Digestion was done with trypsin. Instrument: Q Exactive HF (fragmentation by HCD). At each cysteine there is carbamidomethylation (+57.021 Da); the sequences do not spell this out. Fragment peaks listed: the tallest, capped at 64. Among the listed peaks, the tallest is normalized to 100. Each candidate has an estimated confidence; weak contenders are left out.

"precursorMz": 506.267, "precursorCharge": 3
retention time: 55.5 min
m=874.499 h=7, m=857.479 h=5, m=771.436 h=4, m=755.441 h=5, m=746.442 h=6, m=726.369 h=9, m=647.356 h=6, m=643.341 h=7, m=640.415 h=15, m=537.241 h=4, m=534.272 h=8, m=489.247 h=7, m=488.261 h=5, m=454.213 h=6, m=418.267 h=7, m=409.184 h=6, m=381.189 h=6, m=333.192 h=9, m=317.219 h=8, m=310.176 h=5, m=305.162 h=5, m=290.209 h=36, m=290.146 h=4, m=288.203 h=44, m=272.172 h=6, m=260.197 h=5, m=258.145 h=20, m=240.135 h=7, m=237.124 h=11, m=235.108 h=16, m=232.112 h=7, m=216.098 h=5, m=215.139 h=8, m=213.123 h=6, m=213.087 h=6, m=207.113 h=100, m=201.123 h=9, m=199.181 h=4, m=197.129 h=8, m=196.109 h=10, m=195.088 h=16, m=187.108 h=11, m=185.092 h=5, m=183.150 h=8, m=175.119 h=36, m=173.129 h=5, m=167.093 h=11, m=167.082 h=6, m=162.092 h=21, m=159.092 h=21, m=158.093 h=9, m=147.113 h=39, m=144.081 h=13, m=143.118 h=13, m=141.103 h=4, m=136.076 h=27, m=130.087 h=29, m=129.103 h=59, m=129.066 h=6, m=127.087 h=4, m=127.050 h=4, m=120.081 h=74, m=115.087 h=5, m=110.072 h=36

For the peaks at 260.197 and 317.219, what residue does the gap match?
Subtraction gives 57.022, which matches the residue mass of glycine (G) (57.021).

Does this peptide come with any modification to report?
Nope.

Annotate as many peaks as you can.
{"y1": 147.113, "y2": 260.197, "y3": 317.219, "y4": 418.267, "y7": 746.442, "y8": 874.499, "b2": 235.108, "y1-H2O": 129.103, "y1-NH3": 130.087, "y4-NH3(2+)": 201.123, "y8-NH3": 857.479, "a2": 207.113, "int DVGH": 409.184, "H immonium": 110.072, "F immonium": 120.081}

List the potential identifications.
SFDVGHQSQITGIK - almost certain

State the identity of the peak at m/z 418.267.
Identity of m/z 418.267: y4 - the last 4 residues (TGIK), charge 1+.

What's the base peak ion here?
mz=207.113; ion=a2; description=the first 2 residues (SF), charge 1+, minus CO

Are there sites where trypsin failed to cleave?
No.

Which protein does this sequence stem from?
F-box/WD repeat-containing protein 9 (Fbxw9, F8VPX2), residues 383 to 396.